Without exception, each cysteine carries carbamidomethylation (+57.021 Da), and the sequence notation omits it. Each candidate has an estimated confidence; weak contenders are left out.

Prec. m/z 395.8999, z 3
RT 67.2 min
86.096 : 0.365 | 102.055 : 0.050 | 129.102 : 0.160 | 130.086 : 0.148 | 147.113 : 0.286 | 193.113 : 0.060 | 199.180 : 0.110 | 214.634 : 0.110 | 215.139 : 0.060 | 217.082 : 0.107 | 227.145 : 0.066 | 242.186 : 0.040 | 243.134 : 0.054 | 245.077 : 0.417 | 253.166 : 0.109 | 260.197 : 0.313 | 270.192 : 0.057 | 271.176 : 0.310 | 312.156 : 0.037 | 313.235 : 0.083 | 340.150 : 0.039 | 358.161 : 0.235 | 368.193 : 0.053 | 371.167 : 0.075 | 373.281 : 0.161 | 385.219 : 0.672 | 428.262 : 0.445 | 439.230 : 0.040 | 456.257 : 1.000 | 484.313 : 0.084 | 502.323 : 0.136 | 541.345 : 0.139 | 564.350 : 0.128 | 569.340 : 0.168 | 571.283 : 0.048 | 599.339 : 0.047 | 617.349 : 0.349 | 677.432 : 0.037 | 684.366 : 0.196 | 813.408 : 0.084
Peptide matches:
1. LRDALDELLK	0.99
Chemical formula: C52H92N14O17
Calculated mass: 1184.6765 Da
Precursor mass error: +1.2 ppm
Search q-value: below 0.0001
Measured neutral mass: 1184.678 Da
Stretches of unproven order: L1-R2
Fragment annotation:
y1 147.113
y2 260.197
y3 373.281
y4 502.323
y5 617.349
b2 270.192
b3 385.219
b3++ 193.113
b4 456.257
b5 569.340
b6 684.366
b7 813.408
y1-H2O 129.102
y1-NH3 130.086
y2-H2O 242.186
y4-H2O 484.313
y5-H2O 599.339
b2-NH3 253.166
b3-NH3 368.193
b4-NH3 439.230
a4 428.262
a5 541.345
int. EL-CO 215.139
int. DE-CO 217.082
int. EL 243.134
int. DE 245.077
int. LDE-H2O 340.150
int. LDE 358.161
imm. L/I 86.096
imm. E 102.055

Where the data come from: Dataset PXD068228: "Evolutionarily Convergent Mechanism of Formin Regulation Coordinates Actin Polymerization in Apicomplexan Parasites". Sampled organism(s): Toxoplasma gondii ME49. Conditions of this sample: strain: ME49; extract: in-gel tryptic digest. Protease used: trypsin. The measurements were made on Orbitrap Eclipse.